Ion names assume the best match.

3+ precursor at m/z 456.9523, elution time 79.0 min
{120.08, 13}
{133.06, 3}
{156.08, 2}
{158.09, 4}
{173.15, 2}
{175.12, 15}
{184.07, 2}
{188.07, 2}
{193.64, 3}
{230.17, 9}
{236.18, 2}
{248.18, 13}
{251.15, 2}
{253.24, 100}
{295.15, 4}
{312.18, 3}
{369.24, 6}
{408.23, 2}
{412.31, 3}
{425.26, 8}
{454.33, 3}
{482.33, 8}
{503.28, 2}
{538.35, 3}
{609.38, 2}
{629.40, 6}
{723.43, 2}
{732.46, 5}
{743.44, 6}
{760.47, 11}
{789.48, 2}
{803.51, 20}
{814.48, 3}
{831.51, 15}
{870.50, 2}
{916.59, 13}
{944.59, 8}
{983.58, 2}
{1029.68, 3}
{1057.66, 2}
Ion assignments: y1 +R (175.12), y2 +H (312.18), y3 +I (425.26), y4 +I (538.35), y5 +A (609.38), y6 +N (723.43), y7 +F (870.50), y8 +L (983.58), b1++ +(tmt)-R (193.64), b4 +LFN (760.47), b5 +A (831.51), b6 +I (944.59), y1-NH3 (158.09), y2-NH3 (295.15), y3-NH3 (408.23), b2-NH3 (482.33), b3-NH3 (629.40), b4-NH3 (743.44), b5-NH3 (814.48), a5 (803.51), a6 (916.59), imm. F (120.08), cleaved tag (230.17)
Match: (tmt)-RLFNAIIHR
Estimated probability: 99%
Other candidates: none
PTMs: a TMT 6/10/11-plex tag on the N-terminus
Elemental formula: C60[13C]4H106N19[15N]O13
Calculated monoisotopic mass: 1367.8353 Da
Intensity explained: 51%
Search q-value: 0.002
Source protein: Plectin (PLEC, Q15149)
Location: 328-336
Protein's organism: Homo sapiens
Observed mass: 1367.835 Da
Cleavage: one end was not made by the enzyme
Residues the ladder does not order: none

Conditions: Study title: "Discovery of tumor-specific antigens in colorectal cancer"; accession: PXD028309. The sample was sourced from Homo sapiens. CHAPS lysis, W6/32 anti-HLA class I immunoprecipitation of MHC I peptides, TMT labeling (TMT6plex cell lines, TMT10plex tissues), C18 desalting; nanoLC C18 106-min gradient, Orbitrap Exploris 480 positive mode DDA top20. The sample: material: colon tissue (tumor and matched normal adjacent tissue); clinical group: colorectal cancer patient; extract: MHC class I immunoprecipitation (W6/32); tmt channels: normal adjacent tissue (126) and tumor (127N). Peptides were generated by digestion with trypsin. The data come from Orbitrap Exploris 480.